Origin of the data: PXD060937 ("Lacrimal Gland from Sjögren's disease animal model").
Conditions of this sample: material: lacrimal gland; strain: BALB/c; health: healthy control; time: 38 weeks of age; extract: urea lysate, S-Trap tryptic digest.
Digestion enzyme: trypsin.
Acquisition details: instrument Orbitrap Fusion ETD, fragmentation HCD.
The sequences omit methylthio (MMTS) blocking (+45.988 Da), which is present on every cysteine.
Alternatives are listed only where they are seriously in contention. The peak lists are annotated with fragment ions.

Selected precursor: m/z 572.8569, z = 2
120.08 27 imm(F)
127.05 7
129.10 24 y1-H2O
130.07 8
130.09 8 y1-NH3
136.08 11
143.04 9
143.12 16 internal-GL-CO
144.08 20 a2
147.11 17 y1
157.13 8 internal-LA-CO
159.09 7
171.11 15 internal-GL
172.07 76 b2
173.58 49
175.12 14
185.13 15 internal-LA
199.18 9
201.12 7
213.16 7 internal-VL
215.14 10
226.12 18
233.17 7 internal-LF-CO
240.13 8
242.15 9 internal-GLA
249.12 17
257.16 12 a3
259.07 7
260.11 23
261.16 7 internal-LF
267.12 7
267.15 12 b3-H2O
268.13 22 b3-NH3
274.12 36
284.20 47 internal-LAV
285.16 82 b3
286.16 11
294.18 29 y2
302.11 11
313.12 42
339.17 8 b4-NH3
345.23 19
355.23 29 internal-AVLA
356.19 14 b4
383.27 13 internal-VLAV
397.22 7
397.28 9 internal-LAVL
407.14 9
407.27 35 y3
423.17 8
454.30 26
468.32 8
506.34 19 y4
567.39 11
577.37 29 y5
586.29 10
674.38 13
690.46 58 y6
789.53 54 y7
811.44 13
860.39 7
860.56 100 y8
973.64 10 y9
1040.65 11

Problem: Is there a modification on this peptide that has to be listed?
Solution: No, none to report.

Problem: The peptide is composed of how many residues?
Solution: 11 residues.

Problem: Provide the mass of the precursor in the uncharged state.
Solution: Mass (neutral) 1143.699 Da, computed as (m/z − 1.00728) × 2.

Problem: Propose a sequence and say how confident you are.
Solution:
#1 NGLAVLAVLFK | 0.99

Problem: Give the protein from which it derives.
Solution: Carbonic anhydrase 6 (Ca6, P18761), residues 156 to 166; the same sequence is also encoded elsewhere (other genes: 1).

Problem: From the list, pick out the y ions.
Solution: y1, y2, y3, y4, y5, y6, y7, y8 and y9.

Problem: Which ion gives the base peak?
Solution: Ion: y8. m/z: 860.56. Corresponds to the last 8 residues (AVLAVLFK), charge 1+.

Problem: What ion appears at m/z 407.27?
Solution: m/z 407.27 = y3; the last 3 residues (LFK), charge 1+.